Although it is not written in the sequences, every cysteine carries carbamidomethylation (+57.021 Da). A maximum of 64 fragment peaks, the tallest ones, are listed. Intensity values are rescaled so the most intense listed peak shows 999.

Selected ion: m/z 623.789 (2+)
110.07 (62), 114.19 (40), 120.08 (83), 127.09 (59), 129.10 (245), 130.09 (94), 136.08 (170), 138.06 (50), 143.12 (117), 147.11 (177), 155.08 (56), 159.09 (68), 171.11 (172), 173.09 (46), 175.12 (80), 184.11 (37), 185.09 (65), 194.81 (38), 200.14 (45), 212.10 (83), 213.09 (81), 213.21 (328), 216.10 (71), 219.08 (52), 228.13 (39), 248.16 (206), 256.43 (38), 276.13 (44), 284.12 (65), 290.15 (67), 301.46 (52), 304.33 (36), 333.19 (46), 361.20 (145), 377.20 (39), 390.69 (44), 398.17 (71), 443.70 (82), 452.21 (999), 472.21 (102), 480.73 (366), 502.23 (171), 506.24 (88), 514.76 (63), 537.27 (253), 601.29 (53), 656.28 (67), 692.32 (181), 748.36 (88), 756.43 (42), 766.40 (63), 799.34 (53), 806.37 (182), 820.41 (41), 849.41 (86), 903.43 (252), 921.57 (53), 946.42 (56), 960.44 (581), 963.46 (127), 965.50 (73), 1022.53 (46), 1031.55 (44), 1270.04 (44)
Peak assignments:
120.08 → immonium F
175.12 → y1
185.09 → a2
213.09 → b2
284.12 → b3
290.15 → y2
398.17 → b4
502.23 → y4
601.29 → y5
748.36 → y6
849.41 → y7
946.42 → y8-NH3
963.46 → y8
Putative peptide: DPANTFVPDDR (confidence 90%)
Modified residues: none; Monoisotopic mass: 1245.5626 Da; Explained intensity: 15%; Bonds covered: 8 of 10; Species: Danio rerio; Neutral mass: 1245.563 Da

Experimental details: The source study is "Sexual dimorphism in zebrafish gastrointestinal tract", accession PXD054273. The biological source of the sample is Danio rerio. The sample: material: gastrointestinal tract. Digestion: trypsin. Instrument and fragmentation method: Q Exactive HF, HCD.